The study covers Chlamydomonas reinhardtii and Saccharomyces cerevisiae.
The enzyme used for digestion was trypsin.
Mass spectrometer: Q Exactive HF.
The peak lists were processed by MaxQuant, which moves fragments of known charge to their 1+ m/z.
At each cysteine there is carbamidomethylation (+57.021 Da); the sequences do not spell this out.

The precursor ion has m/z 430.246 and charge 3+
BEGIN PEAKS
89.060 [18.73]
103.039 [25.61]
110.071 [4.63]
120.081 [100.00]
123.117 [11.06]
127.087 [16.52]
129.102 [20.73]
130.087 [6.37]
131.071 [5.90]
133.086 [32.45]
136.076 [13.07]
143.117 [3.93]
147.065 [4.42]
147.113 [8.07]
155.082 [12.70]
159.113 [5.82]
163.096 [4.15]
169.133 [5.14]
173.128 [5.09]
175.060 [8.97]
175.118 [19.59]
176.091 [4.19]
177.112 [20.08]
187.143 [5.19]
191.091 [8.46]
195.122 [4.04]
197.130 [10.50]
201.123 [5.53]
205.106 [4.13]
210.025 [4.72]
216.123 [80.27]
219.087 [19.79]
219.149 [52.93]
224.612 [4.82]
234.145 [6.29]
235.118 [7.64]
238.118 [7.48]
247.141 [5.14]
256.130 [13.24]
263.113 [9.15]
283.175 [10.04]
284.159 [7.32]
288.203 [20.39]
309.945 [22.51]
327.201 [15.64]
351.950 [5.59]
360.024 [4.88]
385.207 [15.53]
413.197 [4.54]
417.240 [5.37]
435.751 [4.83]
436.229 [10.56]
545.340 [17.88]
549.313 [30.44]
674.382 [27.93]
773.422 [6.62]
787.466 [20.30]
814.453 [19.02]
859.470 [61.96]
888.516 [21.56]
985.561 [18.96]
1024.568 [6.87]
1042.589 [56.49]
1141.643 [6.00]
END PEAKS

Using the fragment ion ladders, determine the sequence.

At charge 3+, a precursor m/z of 430.246 gives a neutral mass of 1287.716 Da.

Stepping through the y ions from the C-terminus, beginning from water plus a proton (19.018):
y1 175.118: +156.100 = R
y2 288.203: +113.085 = L/I
y3 417.240: +129.037 = E
y4 545.340: +128.100 = K
y5 674.382: +129.042 = E
y6 787.466: +113.084 = L/I
y7 888.516: +101.050 = T
y8 985.561: +97.045 = P
y9 1042.589: +57.028 = G
y10 1141.643: +99.054 = V
What remains between the final y ion and the whole peptide (MH+)? 147.08 = F

For the matched peptide, FVGPTLEKEIR, the calculated mass is 1287.719 Da. These steps cannot tell L from I.

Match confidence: 99%
Identified fragments:
120.081,immonium F
175.118,y1
219.149,a2
238.118,internal GPT-H2O
247.141,b2
256.130,internal GPT
288.203,y2
417.240,y3
435.751,y7-H2O++
545.340,y4
674.382,y5
787.466,y6
888.516,y7
985.561,y8
1024.568,y9-H2O
1042.589,y9
1141.643,y10